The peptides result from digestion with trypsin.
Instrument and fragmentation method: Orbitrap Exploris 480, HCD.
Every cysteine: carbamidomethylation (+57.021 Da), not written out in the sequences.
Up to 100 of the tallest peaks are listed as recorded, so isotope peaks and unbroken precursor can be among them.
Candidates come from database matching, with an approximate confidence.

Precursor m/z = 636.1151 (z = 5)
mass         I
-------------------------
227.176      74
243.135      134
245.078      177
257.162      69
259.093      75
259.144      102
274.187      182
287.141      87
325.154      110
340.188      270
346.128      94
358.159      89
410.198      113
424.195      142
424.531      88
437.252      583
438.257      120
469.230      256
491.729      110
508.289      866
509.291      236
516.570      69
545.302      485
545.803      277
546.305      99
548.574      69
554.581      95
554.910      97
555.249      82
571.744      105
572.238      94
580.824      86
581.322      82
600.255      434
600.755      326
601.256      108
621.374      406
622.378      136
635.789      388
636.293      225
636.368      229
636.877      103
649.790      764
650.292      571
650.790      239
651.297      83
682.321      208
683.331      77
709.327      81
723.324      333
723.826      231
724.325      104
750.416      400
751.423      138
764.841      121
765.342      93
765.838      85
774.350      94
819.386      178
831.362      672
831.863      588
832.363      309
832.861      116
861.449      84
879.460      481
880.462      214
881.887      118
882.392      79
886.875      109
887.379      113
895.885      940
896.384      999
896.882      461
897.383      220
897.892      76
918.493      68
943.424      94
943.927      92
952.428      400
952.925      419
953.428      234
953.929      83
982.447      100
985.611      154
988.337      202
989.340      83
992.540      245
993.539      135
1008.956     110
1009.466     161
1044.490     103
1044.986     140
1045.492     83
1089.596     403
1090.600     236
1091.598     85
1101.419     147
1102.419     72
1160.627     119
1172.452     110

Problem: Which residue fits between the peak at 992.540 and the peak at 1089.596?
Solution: The gap comes to 97.056. The residue that fits is proline (P), residue mass 97.053.

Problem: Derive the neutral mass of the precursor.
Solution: The calculation (m/z − 1.00728) × 5 returns 3175.539 Da.

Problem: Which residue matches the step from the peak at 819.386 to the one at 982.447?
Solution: The residue matching the gap of 163.061 is tyrosine (Y), residue mass 163.063.

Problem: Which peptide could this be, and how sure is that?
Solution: RAESTHHYCGVFTDELLAPLEELAYVR - 99%

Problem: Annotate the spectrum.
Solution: {"227.176": "int. LL", "243.135": "int. EL", "245.078": "int. DE", "257.162": "y2-NH3", "259.093": "int. EE", "274.187": "y2", "340.188": "int. PLE", "410.198": "b7++", "437.252": "y3", "438.257": "y3 isotope", "469.230": "int. PLEE", "491.729": "b8++", "508.289": "y4", "509.291": "y4 isotope", "545.302": "y9++", "545.803": "y9++ isotope", "546.305": "y9++ 2nd isotope", "554.581": "b14+++", "571.744": "b9++", "580.824": "y10++", "581.322": "y10++ isotope", "600.255": "b10++", "600.755": "b10++ isotope", "601.256": "b10++ 2nd isotope", "621.374": "y5", "622.378": "y5 isotope", "649.790": "b11++", "650.292": "b11++ isotope", "650.790": "b11++ 2nd isotope", "651.297": "b11++ 3rd isotope", "682.321": "b6", "723.324": "b12++", "723.826": "b12++ isotope", "724.325": "b12++ 2nd isotope", "750.416": "y6", "751.423": "y6 isotope", "764.841": "b13-H2O++", "765.342": "b13-H2O++ isotope", "765.838": "b13-H2O++ 2nd isotope", "819.386": "b7", "831.362": "b14++", "831.863": "b14++ isotope", "832.363": "b14++ 2nd isotope", "832.861": "b14++ 3rd isotope", "861.449": "y7-H2O", "879.460": "y7", "880.462": "y7 isotope", "886.875": "b15-H2O++", "887.379": "b15-H2O++ isotope", "895.885": "b15++", "896.384": "b15++ isotope", "896.882": "b15++ 2nd isotope", "897.383": "b15++ 3rd isotope", "943.424": "b16-H2O++", "943.927": "b16-H2O++ isotope", "952.428": "b16++", "952.925": "b16++ isotope", "953.428": "b16++ 2nd isotope", "953.929": "b16++ 3rd isotope", "982.447": "b8", "992.540": "y8", "993.539": "y8 isotope", "1008.956": "b17++", "1009.466": "b17++ isotope", "1044.490": "b18++", "1044.986": "b18++ isotope", "1045.492": "b18++ 2nd isotope", "1089.596": "y9", "1090.600": "y9 isotope", "1091.598": "y9 2nd isotope", "1160.627": "y10"}

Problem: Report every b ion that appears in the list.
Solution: b6, b7, b8, b9, b10, b11, b12, b14, b15, b16, b17 and b18.

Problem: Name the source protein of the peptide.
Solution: Poxin (H9JU86), residues 69 to 95 (shared; other genes: 3).